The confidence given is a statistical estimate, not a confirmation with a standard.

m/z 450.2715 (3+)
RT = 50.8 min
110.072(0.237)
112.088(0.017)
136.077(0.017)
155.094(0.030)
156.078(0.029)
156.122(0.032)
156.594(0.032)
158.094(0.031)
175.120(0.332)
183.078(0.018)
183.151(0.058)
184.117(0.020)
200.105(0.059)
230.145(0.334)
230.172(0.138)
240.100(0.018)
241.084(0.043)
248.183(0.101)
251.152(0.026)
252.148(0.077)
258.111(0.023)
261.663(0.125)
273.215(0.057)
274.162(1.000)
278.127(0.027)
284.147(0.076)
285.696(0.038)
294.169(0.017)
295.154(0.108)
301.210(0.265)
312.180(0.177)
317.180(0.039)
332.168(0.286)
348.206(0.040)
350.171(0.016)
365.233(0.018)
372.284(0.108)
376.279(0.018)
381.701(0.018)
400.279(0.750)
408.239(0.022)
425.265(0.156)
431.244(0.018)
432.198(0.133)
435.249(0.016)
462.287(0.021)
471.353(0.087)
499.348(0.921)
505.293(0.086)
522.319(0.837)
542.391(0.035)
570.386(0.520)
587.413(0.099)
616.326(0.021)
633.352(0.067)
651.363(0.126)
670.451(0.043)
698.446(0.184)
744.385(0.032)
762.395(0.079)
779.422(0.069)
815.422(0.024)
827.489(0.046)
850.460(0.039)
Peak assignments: 175.120 y1, 312.180 y2, 156.594 y2(2+), 425.265 y3, 522.319 y4, 261.663 y4(2+), 651.363 y5, 779.422 y6, 850.460 y7, 301.210 b1, 400.279 b2, 499.348 b3, 570.386 b4, 698.446 b5, 827.489 b6, 158.094 y1-NH3, 294.169 y2-H2O, 295.154 y2-NH3, 408.239 y3-NH3, 505.293 y4-NH3, 633.352 y5-H2O, 317.180 y5-H2O(2+), 762.395 y6-NH3, 381.701 y6-NH3(2+), 273.215 a1, 372.284 a2, 471.353 a3, 542.391 a4, 670.451 a5, 200.105 internal AQ, 240.100 internal QE-H2O, 251.152 internal LH, 258.111 internal QE, 348.206 internal PLH, 110.072 imm H, 112.088 imm R-NH3, 230.172 cleaved tag
Top candidate: [TMT6plex]-AVVAQEPLHR (very strong)
Modifications: a TMT 6/10/11-plex tag on the N-terminus
Theoretical neutral mass: 1347.7826 Da
Precursor mass error: +7.5 ppm
Explained intensity: 70%
Backbone bonds with an ion: 9 of 9
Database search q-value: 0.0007
Species: Homo sapiens
Stretches of unproven order: none

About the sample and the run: Origin (species): Homo sapiens. The sample: strain: SK-MEL-28; material: melanoma cells. The enzyme used for digestion was trypsin. Instrument used: Orbitrap Exploris 480. Fragmentation used: HCD.